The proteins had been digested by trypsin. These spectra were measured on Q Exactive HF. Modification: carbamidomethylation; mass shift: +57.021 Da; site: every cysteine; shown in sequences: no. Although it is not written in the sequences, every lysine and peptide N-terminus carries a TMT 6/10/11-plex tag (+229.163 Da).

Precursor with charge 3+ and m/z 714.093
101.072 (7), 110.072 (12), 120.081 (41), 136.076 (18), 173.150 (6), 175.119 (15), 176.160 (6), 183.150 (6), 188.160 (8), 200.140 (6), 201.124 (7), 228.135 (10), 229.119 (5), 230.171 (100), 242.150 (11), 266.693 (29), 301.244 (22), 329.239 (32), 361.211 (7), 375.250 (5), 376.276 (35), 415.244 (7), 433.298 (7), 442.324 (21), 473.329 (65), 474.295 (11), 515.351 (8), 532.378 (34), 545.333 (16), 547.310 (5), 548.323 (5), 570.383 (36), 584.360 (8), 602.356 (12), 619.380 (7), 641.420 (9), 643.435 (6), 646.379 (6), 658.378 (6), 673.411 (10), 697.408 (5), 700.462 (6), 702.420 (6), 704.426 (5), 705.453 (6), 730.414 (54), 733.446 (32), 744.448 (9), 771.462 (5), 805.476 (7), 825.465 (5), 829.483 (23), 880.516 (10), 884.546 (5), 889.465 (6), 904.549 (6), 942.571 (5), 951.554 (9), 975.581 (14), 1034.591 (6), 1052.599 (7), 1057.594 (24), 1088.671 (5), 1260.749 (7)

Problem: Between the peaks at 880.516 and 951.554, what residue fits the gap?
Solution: Spacing 71.038 -> alanine (A), residue mass 71.037.

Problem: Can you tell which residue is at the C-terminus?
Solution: K, lysine.

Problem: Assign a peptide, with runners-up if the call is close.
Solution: VIQYFATIAATGDLAK - 90%

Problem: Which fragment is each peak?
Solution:
- 101.072: immonium Q
- 120.081: immonium F
- 136.076: immonium Y
- 230.171: cleaved tag
- 301.244: a1
- 329.239: b1
- 376.276: y1
- 442.324: b2
- 570.383: b3
- 705.453: a4
- 733.446: b4
- 880.516: b5
- 951.554: b6
- 1034.591: b7-H2O
- 1052.599: b7
- 1260.749: y11
Likely co-fragmented peptide: M(+15.99)GLVDQLVEPLGPGIK [z=3] - b3 547.310, y4 643.435, b4 646.379, y5 700.462, b6 889.465